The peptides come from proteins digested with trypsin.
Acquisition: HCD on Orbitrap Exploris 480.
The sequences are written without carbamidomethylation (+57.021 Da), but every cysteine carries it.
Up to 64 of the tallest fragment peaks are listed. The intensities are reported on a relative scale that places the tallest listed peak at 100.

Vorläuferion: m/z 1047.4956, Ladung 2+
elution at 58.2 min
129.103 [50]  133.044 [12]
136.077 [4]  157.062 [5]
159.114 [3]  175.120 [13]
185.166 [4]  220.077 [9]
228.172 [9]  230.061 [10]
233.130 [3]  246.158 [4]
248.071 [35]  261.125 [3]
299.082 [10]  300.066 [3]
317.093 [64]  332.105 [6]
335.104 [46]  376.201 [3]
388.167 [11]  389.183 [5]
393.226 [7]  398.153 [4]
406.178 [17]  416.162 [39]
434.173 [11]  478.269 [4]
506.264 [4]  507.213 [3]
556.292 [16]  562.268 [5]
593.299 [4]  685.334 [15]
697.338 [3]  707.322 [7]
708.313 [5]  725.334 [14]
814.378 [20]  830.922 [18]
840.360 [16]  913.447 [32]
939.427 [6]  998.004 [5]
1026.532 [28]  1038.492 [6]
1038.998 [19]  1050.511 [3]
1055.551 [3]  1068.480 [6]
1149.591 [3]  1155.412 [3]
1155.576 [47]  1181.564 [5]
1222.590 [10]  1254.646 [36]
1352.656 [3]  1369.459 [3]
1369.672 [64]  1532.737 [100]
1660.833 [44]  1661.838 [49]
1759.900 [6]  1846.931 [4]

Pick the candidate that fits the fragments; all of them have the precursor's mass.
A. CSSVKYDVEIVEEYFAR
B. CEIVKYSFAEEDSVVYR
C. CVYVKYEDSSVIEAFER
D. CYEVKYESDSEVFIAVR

The answer is A.

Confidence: 0.99
Fragment annotation: 133.044 a_1, 136.077 immonium Y, 175.120 y_1, 220.077 a_2, 228.172 internal VK, 230.061 b_2-H2O, 246.158 y_2, 248.071 b_2, 317.093 b_3-H2O, 335.104 b_3, 376.201 y_3-NH3, 393.226 y_3, 406.178 a_4, 416.162 b_4-H2O, 434.173 b_4, 478.269 internal SVKY, 506.264 internal VKYD, 507.213 internal YDVE, 556.292 y_4, 562.268 b_5, 685.334 y_5, 697.338 a_6, 707.322 b_6-H2O, 708.313 b_6-NH3, 725.334 b_6, 814.378 y_6, 830.922 y_13²⁺, 840.360 b_7, 913.447 y_7, 939.427 b_8, 1026.532 y_8, 1038.492 p-H2O²⁺, 1038.998 p-NH3²⁺, 1068.480 b_9, 1155.576 y_9, 1181.564 b_10, 1254.646 y_10, 1352.656 y_11-NH3, 1369.672 y_11, 1532.737 y_12, 1660.833 y_13, 1661.838 y_13+i, 1759.900 y_14, 1846.931 y_15